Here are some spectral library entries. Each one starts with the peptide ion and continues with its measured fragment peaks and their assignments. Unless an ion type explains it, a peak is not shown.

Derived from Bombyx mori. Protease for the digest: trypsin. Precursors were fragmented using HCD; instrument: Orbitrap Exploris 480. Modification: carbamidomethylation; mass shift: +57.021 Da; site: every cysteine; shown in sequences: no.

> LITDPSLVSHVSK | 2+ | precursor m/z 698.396
[147.11, 0.301] = y1,
[185.09, 0.055] = int PS,
[187.11, 0.117] = int VS,
[189.09, 0.062] = int TD-CO,
[199.18, 1.000] = a2,
[201.12, 0.069] = int SL,
[217.08, 0.052] = int TD,
[227.18, 0.401] = b2,
[234.15, 0.094] = y2,
[324.17, 0.074] = int VSH,
[470.28, 0.088] = y4,
[477.28, 0.247] = y9^2,
[557.31, 0.178] = y5,
[621.33, 0.079] = int PSLVSH,
[656.38, 0.120] = y6,
[769.47, 0.056] = y7,
[856.49, 0.111] = y8,
[953.54, 0.596] = y9,
[1068.57, 0.101] = y10,
[1169.62, 0.338] = y11
Confidence: 99%

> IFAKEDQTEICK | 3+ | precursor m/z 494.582
[233.17, 0.839] = a2,
[261.16, 0.351] = b2,
[307.14, 1.000] = y2,
[420.23, 0.316] = y3,
[549.27, 0.290] = y4,
[575.78, 0.310] = y9^2,
[611.29, 0.294] = y10^2,
[650.32, 0.235] = y5,
[684.83, 0.247] = y11^2,
[893.40, 0.313] = y7,
[1022.45, 0.664] = y8
Confidence: 99%

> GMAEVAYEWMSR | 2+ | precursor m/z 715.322
[158.09, 0.042] = y1-NH3,
[159.09, 0.121] = immonium W,
[161.07, 0.370] = a2,
[173.09, 0.093] = int AE-CO,
[175.12, 0.220] = y1,
[189.07, 0.475] = b2,
[201.09, 0.440] = int AE,
[201.12, 0.085] = int EV-CO,
[207.11, 0.055] = int AY-CO,
[229.12, 0.050] = int EV,
[235.11, 0.040] = int AY,
[245.12, 0.062] = y2-NH3,
[260.11, 0.333] = b3,
[262.15, 0.111] = y2,
[293.11, 0.051] = int YE,
[300.16, 0.130] = int AEV,
[361.15, 0.084] = a4,
[364.15, 0.055] = int AYE,
[389.15, 0.155] = b4,
[393.19, 0.085] = y3,
[488.22, 0.042] = b5,
[562.25, 0.042] = y4-NH3,
[579.27, 0.318] = y4,
[708.31, 0.239] = y5,
[871.38, 0.585] = y6,
[942.42, 1.000] = y7,
[1041.48, 0.507] = y8,
[1152.52, 0.040] = y9-H2O,
[1170.52, 0.210] = y9,
[1241.56, 0.188] = y10
Confidence: 90%

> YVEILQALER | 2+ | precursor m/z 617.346
[136.08, 1.000] = immonium Y,
[158.09, 0.030] = y1-NH3,
[175.12, 0.214] = y1,
[199.18, 0.046] = int IL-CO,
[201.12, 0.038] = int VE-CO,
[215.14, 0.095] = int EI-CO,
[225.12, 0.025] = int EI-H2O,
[227.18, 0.025] = int IL,
[229.12, 0.064] = int VE,
[235.14, 0.971] = a2,
[242.15, 0.049] = int LQ,
[243.13, 0.061] = int EI,
[245.13, 0.035] = b2-H2O,
[263.14, 0.391] = b2,
[304.16, 0.047] = y2,
[313.19, 0.040] = int LQA,
[342.20, 0.025] = int VEI,
[392.18, 0.271] = b3,
[417.25, 0.054] = y3,
[488.28, 0.157] = y4,
[505.27, 0.038] = b4,
[598.33, 0.026] = y5-H2O,
[599.32, 0.080] = y5-NH3,
[729.43, 0.537] = y6,
[842.51, 0.325] = y7,
[953.54, 0.076] = y8-H2O,
[971.55, 0.864] = y8,
[1070.62, 0.096] = y9
Confidence: 99%

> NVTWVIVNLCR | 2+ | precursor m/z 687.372
[159.09, 0.307] = immonium W,
[175.12, 0.353] = y1,
[185.16, 0.133] = int VI-CO,
[186.12, 0.953] = a2,
[197.09, 0.072] = b2-NH3,
[213.16, 0.127] = int VI,
[214.12, 0.549] = b2,
[260.14, 0.189] = int TW-CO,
[288.14, 0.309] = int TW,
[297.16, 0.360] = b3-H2O,
[315.17, 0.249] = b3,
[317.14, 0.134] = y2-H2O,
[318.12, 0.086] = y2-NH3,
[335.15, 0.134] = y2,
[387.20, 0.133] = int VTW,
[483.24, 0.162] = b4-H2O,
[545.25, 0.070] = y4-NH3,
[562.28, 0.237] = y4,
[661.35, 0.442] = y5,
[774.43, 0.964] = y6,
[873.50, 1.000] = y7,
[1059.58, 0.627] = y8,
[1160.63, 0.753] = y9
Confidence: 99%

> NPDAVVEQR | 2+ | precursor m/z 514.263
[112.09, 0.210] = immonium R-NH3,
[158.09, 0.119] = y1-NH3,
[175.12, 0.558] = y1,
[184.11, 0.135] = a2,
[195.08, 0.232] = b2-NH3,
[212.10, 0.209] = b2,
[284.13, 0.195] = int PDA,
[303.18, 0.427] = y2,
[310.10, 0.184] = b3-NH3,
[381.14, 0.140] = b4-NH3,
[398.17, 0.101] = b4,
[432.22, 0.331] = y3,
[457.24, 0.132] = y8^2,
[497.23, 0.336] = b5,
[531.29, 1.000] = y4,
[630.36, 0.388] = y5,
[701.39, 0.643] = y6,
[816.43, 0.522] = y7
Confidence: 99%